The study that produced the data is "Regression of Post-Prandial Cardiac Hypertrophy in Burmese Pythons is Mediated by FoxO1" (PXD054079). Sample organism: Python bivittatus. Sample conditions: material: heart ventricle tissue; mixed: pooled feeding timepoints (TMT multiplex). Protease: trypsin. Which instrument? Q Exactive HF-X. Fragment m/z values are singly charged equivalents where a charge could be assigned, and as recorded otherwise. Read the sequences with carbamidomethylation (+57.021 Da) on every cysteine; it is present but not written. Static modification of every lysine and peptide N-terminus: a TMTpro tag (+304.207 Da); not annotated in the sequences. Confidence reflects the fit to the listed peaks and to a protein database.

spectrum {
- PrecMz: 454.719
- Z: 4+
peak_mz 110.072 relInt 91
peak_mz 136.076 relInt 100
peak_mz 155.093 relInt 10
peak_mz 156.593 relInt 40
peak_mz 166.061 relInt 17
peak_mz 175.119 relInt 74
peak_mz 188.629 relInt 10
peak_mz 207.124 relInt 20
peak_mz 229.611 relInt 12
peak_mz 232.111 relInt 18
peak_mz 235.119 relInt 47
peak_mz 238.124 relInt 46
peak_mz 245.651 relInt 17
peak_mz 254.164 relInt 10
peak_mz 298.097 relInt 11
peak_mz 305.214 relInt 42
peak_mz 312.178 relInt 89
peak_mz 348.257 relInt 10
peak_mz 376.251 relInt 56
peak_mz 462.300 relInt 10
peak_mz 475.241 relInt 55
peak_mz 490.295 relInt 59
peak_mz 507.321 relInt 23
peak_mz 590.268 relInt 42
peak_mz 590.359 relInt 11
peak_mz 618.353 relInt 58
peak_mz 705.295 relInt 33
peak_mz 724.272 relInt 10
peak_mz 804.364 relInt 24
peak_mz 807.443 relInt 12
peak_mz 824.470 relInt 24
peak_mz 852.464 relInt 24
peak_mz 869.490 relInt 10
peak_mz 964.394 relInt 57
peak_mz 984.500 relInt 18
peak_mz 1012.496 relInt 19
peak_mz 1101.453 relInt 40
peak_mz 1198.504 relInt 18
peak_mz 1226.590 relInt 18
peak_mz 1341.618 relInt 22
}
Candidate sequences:
* ANQPHCVDDYHR: 99%
Chemical formula: C70[13C]7H115N23[15N]2O24S; Monoisotopic mass: 1814.8443 Da; Cleavages seen: 11 of 11; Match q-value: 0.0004; Source protein: Zyxin (ZYX, A0A9F2QBF9); Location: 505-516; Organism: Python bivittatus; Order not shown by the fragments: none
Fragment matches: 136.076 imm Y, 110.072 imm H, 312.178 y2, 175.119 y1, 490.295 b2, 618.353 b3, 964.394 y7, 376.251 b1, 475.241 y3, 235.119 int. PH, 238.124 y3++, 305.214 cleaved tag, 590.268 y4, 1101.453 y8, 156.593 y2++, 705.295 y5, 852.464 b5, 824.470 a5, 804.364 y6, 1341.618 b9, 207.124 int. PH-CO, 1012.496 b6, 1198.504 y9, 1226.590 b8, 984.500 a6, 229.611 y3-NH3++, 590.359 a3, 298.097 int. HC, 724.272 int. PHCVDD, 462.300 a2, 348.257 a1